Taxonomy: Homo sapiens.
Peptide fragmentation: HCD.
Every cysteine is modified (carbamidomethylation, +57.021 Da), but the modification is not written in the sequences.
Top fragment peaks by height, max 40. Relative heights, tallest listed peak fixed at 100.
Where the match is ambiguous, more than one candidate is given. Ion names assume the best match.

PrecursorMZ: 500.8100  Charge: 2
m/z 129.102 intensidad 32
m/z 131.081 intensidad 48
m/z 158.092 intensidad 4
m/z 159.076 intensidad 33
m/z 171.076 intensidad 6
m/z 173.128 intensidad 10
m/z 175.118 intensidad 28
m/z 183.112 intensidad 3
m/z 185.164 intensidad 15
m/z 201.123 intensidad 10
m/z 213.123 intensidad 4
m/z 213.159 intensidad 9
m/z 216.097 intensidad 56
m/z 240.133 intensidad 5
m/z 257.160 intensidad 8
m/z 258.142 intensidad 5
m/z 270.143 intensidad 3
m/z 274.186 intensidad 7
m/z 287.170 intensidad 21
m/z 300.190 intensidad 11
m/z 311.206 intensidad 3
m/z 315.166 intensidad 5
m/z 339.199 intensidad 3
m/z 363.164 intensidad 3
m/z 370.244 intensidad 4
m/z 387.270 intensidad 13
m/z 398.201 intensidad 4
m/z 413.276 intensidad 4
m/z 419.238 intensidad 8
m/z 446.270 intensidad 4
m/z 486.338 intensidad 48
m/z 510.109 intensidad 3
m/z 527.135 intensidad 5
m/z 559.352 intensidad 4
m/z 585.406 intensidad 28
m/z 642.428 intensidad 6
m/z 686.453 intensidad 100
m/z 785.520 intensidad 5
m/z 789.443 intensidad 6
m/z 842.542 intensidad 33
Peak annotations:
y1 175.118
y2 274.186
y3 387.270
y4 486.338
y5 585.406
y6 686.453
y7 785.520
y8 842.542
b2 159.076
b3 216.097
b4 315.166
y1-NH3 158.092
y2-NH3 257.160
y3-NH3 370.244
b5-H2O 398.201
a2 131.081
a4 287.170
int. VT-CO 173.128
int. VT-H2O 183.112
int. VI-CO 185.164
int. VT 201.123
int. VI 213.159
int. GVT-H2O 240.133
int. GVT 258.142
int. VTV 300.190
int. TVVI 413.276
Ranking: {"SAGVTVVIVR": "99%"}
Modified residues: none
Formula: C44H81N13O13
Precursor mass error: -2.2 ppm
Share of listed intensity explained: 85%
From protein: Phosphoserine aminotransferase (PSAT1, Q9Y617)
Taxon: Homo sapiens
Precursor neutral mass: 999.605 Da